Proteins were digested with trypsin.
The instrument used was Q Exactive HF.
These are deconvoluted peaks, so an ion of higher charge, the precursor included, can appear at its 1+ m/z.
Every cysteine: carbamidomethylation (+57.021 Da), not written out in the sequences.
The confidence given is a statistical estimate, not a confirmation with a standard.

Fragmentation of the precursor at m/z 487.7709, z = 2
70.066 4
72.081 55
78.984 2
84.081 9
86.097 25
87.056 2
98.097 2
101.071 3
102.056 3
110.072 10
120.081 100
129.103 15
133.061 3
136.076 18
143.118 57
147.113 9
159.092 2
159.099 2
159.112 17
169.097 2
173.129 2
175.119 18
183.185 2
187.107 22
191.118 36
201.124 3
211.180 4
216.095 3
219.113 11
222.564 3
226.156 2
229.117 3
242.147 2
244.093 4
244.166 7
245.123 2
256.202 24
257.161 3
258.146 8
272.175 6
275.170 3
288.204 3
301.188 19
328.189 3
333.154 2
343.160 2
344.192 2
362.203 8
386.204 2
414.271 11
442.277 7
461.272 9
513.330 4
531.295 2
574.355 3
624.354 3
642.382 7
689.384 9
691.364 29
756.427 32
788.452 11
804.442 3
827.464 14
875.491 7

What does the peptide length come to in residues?
9 amino acid residues.

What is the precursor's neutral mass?
973.527 Da = 2 × (m/z − 1.00728).

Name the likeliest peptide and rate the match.
FANEVIGPK
Confidence: secure, 99%

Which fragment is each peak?
147.11 -> y1 | 244.17 -> y2 | 301.19 -> y3 | 414.27 -> y4 | 642.38 -> y6 | 756.43 -> y7 | 827.46 -> y8 | 219.11 -> b2 | 333.15 -> b3 | 129.10 -> y1-H2O | 226.16 -> y2-H2O | 191.12 -> a2 | 201.12 -> int. EV-CO | 229.12 -> int. EV | 244.09 -> int. NE | 343.16 -> int. NEV | 70.07 -> Imm-P | 72.08 -> Imm-V | 84.08 -> Imm-K-NH3 | 86.10 -> Imm-L/I | 87.06 -> Imm-N | 102.06 -> Imm-E | 120.08 -> Imm-F

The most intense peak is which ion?
That peak, m/z 120.081, is Imm-F: the immonium ion of phenylalanine.

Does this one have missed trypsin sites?
Count: 0.